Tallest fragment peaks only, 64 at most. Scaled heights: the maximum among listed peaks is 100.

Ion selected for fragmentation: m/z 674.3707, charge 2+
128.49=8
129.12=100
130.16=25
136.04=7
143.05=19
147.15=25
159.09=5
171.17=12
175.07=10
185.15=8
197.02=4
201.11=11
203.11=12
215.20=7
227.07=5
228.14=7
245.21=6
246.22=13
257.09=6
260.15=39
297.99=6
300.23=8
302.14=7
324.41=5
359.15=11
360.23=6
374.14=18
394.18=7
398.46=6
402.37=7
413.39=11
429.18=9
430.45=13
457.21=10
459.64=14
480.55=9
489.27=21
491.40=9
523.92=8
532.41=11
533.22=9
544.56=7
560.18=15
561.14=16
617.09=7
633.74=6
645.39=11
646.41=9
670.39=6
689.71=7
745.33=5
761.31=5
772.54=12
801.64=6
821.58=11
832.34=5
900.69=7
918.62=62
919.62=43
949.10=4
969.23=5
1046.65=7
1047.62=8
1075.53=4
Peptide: GLMKPFEDALVK
Match probability: 0.99
Mods: none
Molecular formula: C62H102N14O17S
Calculated mass: 1346.7268 Da
Matched intensity: 43%
Bond coverage: 7 of 11
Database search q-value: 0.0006
Taxon: Fusarium oxysporum
Order taken from the database: G1-L2, F6-A9
Peaks accounted for:
128.49=8 ?
129.12=100 y(1)-H2O
130.16=25 ?
136.04=7 ?
143.05=19 a(2)
147.15=25 y(1)
159.09=5 ?
171.17=12 b(2)
175.07=10 ?
185.15=8 ?
197.02=4 ?
201.11=11 ?
203.11=12 ?
215.20=7 ?
227.07=5 ?
228.14=7 ?
245.21=6 ?
246.22=13 y(2)
257.09=6 ?
260.15=39 ?
297.99=6 ?
300.23=8 ?
302.14=7 b(3)
324.41=5 ?
359.15=11 y(3)
360.23=6 ?
374.14=18 ?
394.18=7 ?
398.46=6 ?
402.37=7 ?
413.39=11 b(4)-NH3 or y(4)-NH3
429.18=9 ?
430.45=13 y(4) or b(4)
457.21=10 ?
459.64=14 ?
480.55=9 ?
489.27=21 ?
491.40=9 ?
523.92=8 y(9)++
532.41=11 ?
533.22=9 ?
544.56=7 ?
560.18=15 ?
561.14=16 ?
617.09=7 ?
633.74=6 ?
645.39=11 ?
646.41=9 ?
670.39=6 ?
689.71=7 ?
745.33=5 ?
761.31=5 ?
772.54=12 ?
801.64=6 ?
821.58=11 y(7)
832.34=5 ?
900.69=7 ?
918.62=62 y(8)
919.62=43 y(8) M+1
949.10=4 ?
969.23=5 ?
1046.65=7 y(9)
1047.62=8 ?
1075.53=4 ?

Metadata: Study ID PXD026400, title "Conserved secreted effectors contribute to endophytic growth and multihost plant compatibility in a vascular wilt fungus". The sample is from Fusarium oxysporum f. sp. lycopersici 4287. Recorded for this sample: strain: 4287; extract: secreted proteins, 3 kDa cutoff concentrate, in-gel trypsin digest. enzyme=trypsin. The spectra were recorded on LTQ Orbitrap Elite. Expect fragment mass errors of up to 0.5 m/z.